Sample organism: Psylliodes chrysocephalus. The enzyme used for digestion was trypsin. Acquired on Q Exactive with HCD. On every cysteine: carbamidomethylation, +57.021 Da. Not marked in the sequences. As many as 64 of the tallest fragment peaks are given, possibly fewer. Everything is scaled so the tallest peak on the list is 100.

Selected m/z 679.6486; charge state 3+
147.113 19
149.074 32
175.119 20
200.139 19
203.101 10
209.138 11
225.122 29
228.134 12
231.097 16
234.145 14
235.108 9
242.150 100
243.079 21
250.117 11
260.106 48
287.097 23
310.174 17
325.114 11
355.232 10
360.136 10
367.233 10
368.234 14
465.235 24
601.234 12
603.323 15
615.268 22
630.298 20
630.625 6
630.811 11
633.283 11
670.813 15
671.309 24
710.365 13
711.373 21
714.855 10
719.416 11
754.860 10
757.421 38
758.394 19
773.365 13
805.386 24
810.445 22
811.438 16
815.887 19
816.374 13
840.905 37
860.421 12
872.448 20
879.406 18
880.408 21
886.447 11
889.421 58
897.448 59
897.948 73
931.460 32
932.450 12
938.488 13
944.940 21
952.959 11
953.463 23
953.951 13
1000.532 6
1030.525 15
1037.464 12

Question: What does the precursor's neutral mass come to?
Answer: 2035.924 Da, the result of (m/z minus 1.00728) times 3.

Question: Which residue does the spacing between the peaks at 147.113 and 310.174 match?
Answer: A difference of 163.061 is observed; it matches tyrosine (Y), residue mass 163.063.

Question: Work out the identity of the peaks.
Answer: 147.113 y1; 310.174 y2; 603.323 y5; 860.421 y7; 931.460 y8; 1030.525 y9; 714.855 y12^2; 815.887 y14^2; 889.421 y15^2; 953.463 y16^2; 260.106 b2; 225.122 y4-17^2; 880.408 y15-18^2; 944.940 y16-17^2; 243.079 b2-17

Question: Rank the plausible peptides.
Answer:
1. MQFDSHNFVAQEHGVYK	confident

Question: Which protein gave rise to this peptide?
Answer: GOLD domain-containing protein (PSYICH_LOCUS14674, A0A9P0GML6), residues 76 to 92.

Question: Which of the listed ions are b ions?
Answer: b2.